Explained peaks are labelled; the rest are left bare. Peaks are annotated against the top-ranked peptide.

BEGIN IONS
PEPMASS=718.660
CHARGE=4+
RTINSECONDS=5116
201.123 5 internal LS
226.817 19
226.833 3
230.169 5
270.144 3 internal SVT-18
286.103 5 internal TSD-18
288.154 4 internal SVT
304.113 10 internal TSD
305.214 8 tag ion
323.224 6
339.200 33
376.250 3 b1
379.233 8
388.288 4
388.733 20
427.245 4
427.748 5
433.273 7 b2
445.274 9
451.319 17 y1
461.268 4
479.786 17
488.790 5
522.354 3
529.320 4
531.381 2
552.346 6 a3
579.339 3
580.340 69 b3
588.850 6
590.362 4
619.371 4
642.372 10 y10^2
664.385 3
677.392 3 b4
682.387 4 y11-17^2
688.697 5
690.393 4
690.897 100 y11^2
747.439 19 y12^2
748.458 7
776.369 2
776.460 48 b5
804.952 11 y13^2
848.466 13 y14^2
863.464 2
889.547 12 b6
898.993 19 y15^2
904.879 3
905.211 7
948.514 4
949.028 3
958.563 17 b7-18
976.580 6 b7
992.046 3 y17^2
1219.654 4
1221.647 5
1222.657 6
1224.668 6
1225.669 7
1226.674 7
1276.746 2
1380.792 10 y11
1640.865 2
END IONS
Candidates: {"[TMTpro]-AGFPVLSVTSDLPGSTGVAGFRK[TMTpro]": "secure"}
Mods: a TMTpro tag on the N-terminus and a TMTpro tag on K23 | Explained intensity: 62% | Bonds covered: 14 of 22 | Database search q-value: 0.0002 | Organism: Bdellovibrio bacteriovorus | Neutral mass: 2870.611 Da | Order not fixed by the main ion series: G14-R22

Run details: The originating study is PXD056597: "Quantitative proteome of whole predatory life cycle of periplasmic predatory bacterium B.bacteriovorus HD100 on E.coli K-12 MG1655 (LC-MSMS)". Organism: Bdellovibrio bacteriovorus HD100. Conditions of this sample: strain: HD100 and K-12 MG1655; material: cell pellet; genotype: wild type; medium: Ca/HEPES buffer. Proteolysis: trypsin. Measurements were performed with Orbitrap Fusion Lumos as the instrument.